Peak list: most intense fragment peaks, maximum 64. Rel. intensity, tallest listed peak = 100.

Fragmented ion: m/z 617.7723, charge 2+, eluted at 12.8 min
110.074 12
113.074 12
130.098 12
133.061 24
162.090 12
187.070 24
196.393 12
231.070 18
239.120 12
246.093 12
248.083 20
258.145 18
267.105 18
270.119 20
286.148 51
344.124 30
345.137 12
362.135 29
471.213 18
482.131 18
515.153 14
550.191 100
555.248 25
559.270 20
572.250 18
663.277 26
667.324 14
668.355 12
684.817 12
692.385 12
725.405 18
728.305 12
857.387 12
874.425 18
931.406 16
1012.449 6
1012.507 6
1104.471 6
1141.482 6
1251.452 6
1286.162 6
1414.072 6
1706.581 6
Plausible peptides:
  DAVANTLGMGGDN, 99%
Modifications: none
Formula: C48H79N15O21S
Calculated monoisotopic mass: 1233.5296 Da
Intensity explained: 41%
Bonds covered: 6 of 12
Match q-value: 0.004
Neutral mass: 1233.530 Da
Peptide ends: one end was not made by the enzyme
Order taken from the database: D1-A2, V3-N5, G8-M9, G10-D12
Annotated peaks: y6 at 550.19, y4-18 at 344.12, y4 at 362.14, y7 at 663.28, b6-17 at 555.25, y1 at 133.06, b2 at 187.07, a3 at 258.15, b5 at 471.21, y10-18 at 931.41

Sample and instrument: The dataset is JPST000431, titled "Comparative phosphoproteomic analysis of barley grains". Conditions of this sample: organism: Hordeum vulgare; material: seed embryo; extract: phosphopeptide enrichment (HAMMOC). The enzyme used for digestion was trypsin. The peptides were measured on TripleTOF 5600.